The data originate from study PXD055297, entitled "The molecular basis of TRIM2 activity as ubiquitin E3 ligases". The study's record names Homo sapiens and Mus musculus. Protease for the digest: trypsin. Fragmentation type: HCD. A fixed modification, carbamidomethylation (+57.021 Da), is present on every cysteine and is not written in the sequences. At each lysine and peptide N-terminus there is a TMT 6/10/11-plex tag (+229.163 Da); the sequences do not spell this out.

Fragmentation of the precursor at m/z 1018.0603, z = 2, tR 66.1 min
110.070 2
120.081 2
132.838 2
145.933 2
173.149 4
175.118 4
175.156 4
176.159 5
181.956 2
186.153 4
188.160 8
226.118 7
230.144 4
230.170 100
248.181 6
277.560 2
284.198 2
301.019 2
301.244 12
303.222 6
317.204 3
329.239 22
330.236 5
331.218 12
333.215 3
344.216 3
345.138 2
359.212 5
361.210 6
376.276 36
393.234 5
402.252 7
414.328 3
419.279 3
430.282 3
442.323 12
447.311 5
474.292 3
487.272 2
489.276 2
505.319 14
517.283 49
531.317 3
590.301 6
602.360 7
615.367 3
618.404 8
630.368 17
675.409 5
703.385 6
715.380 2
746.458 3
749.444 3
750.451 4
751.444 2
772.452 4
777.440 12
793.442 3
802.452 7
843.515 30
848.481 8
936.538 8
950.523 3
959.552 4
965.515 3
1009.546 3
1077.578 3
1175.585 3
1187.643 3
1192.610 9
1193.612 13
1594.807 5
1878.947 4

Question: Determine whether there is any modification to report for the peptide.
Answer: No modification to report.

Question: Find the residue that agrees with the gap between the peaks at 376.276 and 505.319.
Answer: Spacing 129.043 -> glutamate (E), residue mass 129.043.

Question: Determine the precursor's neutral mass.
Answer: Take the m/z, subtract 1.00728, multiply what remains by 2, and you get 2034.106 Da.

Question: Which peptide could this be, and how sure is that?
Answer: TADLFATQDPQIEK
Assignment confidence: near certain, 99%
Next best: nothing close

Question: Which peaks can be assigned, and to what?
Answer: immonium F = 120.081, int PQ = 226.118, whole tag = 230.170, a1 = 303.222, b1 = 331.218, y1 = 376.276, b2 = 402.252, y2 = 505.319, b3 = 517.283, y3 = 618.404, b4 = 630.368, y10^2+ = 703.385, y4 = 746.458, a5 = 749.444, b5 = 777.440, y5 = 843.515, b6 = 848.481, p-NH3^2+ = 1009.546, b8 = 1077.578, b9-NH3 = 1175.585, y8 = 1187.643, b9 = 1192.610, b9 isotope = 1193.612